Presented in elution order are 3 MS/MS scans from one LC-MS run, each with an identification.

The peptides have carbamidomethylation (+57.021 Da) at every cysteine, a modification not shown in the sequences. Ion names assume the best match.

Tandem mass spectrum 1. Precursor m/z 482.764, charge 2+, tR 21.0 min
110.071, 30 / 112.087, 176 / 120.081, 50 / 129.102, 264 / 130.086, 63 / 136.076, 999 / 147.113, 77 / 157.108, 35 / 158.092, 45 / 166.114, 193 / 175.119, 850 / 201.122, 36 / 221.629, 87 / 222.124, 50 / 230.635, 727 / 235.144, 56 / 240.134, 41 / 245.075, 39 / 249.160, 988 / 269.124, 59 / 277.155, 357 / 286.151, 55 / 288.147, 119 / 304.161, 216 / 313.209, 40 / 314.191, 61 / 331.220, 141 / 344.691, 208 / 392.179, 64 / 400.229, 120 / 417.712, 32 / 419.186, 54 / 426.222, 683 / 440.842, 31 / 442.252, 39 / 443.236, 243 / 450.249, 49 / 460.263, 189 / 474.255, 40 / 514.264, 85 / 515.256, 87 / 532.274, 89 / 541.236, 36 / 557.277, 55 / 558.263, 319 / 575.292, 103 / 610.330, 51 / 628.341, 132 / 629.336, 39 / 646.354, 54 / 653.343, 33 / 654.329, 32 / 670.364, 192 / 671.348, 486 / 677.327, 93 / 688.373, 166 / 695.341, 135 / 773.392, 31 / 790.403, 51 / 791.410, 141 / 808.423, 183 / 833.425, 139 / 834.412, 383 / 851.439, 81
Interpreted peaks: {"y_1 +R": 175.119, "y_2 +R": 331.220, "y_3 +E": 460.263, "y_4 +D": 575.292, "y_4++": 288.147, "y_5 +L": 688.373, "y_5++": 344.691, "y_6 +Y": 851.439, "y_6++": 426.222, "b_2 +IY": 277.155, "b_6": 790.403, "y_1-H2O": 157.108, "y_1-NH3": 158.092, "y_2-H2O": 313.209, "y_2-NH3": 314.191, "y_3-H2O": 442.252, "y_3-NH3": 443.236, "y_4-H2O": 557.277, "y_4-NH3": 558.263, "y_5-H2O": 670.364, "y_5-NH3": 671.348, "y_6-H2O": 833.425, "y_6-NH3": 834.412, "y_6-NH3++": 417.712, "a_2": 249.160, "parent-NH3++": 474.255, "internal DE": 245.075, "internal ER": 286.151, "internal YLD": 392.179, "internal LDER": 514.264, "Imm-R-NH3": 112.087, "Imm-Y": 136.076}
Best hit: IYLDERR
Reliability: 99%
Calculated mass: 963.5138 Da

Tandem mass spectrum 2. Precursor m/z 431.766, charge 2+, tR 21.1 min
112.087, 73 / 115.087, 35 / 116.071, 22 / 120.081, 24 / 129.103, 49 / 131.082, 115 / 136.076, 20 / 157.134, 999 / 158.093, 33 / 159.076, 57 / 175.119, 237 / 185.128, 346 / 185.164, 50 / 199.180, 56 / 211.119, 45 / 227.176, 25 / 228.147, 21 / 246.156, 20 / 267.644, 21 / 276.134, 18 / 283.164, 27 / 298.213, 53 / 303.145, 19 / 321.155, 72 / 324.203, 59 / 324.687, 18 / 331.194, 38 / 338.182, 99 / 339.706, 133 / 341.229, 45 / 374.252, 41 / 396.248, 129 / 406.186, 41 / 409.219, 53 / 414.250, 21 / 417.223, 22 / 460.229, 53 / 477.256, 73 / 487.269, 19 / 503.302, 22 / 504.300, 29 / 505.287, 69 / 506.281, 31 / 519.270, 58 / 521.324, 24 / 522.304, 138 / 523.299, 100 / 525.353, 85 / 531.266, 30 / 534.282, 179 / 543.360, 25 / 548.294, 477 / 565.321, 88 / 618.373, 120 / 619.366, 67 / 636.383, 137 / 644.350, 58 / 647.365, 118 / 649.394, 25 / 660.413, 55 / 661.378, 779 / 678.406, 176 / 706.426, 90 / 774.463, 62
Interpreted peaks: {"y_1 +R": 175.119, "y_2 +Y": 338.182, "y_4 +AR": 565.321, "y_4++": 283.164, "y_5 +L": 678.406, "y_5++": 339.706, "y_6++ +I": 396.248, "b_2 +AI": 185.128, "b_3 +L": 298.213, "b_5 +AR": 525.353, "y_1-NH3": 158.093, "y_2-NH3": 321.155, "y_3-NH3": 477.256, "y_4-NH3": 548.294, "y_5-NH3": 661.378, "y_5-NH3++": 331.194, "y_6-NH3": 774.463, "a_2": 157.134, "internal IL-CO": 199.180, "internal IL": 227.176, "internal AR": 228.147, "internal LAR": 341.229, "Imm-R-NH3": 112.087, "Imm-Y": 136.076}
Best hit: AILARYR
Reliability: 95%
Calculated mass: 861.5185 Da

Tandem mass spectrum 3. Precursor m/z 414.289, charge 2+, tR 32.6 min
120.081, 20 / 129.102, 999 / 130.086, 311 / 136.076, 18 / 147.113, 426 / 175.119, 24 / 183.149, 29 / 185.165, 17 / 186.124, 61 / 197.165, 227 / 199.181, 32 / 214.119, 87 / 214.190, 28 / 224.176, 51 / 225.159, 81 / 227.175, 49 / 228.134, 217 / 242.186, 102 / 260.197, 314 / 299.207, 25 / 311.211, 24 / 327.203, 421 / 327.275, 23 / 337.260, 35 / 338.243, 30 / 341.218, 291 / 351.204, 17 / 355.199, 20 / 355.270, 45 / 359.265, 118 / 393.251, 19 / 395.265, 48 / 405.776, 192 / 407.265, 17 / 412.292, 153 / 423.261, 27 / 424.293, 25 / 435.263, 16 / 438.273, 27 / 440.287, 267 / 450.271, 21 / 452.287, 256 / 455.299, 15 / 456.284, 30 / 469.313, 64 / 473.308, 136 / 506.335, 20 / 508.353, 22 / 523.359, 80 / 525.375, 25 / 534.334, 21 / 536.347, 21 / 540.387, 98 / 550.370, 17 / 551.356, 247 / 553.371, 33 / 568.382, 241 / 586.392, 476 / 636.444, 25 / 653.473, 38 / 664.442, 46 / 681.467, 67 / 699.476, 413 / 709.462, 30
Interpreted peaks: {"y_1 +K": 147.113, "y_2 +L": 260.197, "y_3 +V": 359.265, "y_4 +N": 473.308, "y_5 +L": 586.392, "y_6 +L": 699.476, "b_2 +KL": 242.186, "b_3 +L": 355.270, "b_4 +N": 469.313, "b_5 +V": 568.382, "b_6 +L": 681.467, "y_1-H2O": 129.102, "y_1-NH3": 130.086, "y_4-H2O": 455.299, "y_4-NH3": 456.284, "b_2-H2O": 224.176, "b_2-NH3": 225.159, "b_3-H2O": 337.260, "b_3-NH3": 338.243, "b_4-NH3": 452.287, "b_5-H2O": 550.370, "b_5-NH3": 551.356, "b_6-NH3": 664.442, "a_2": 214.190, "a_3": 327.275, "a_5": 540.387, "a_6": 653.473, "parent-NH3++": 405.776, "internal NV-CO": 186.124, "internal LL-CO": 199.181, "internal NV": 214.119, "internal LL": 227.175, "internal LN": 228.134, "internal LNV": 327.203, "internal LLN": 341.218, "internal LLNV": 440.287}
Best hit: KLLNVLK
Reliability: 99%
Calculated mass: 826.5640 Da

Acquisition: Recorded for this sample: run type: standard. For these spectra the fragmentation method was HCD. Source: synthetic peptides.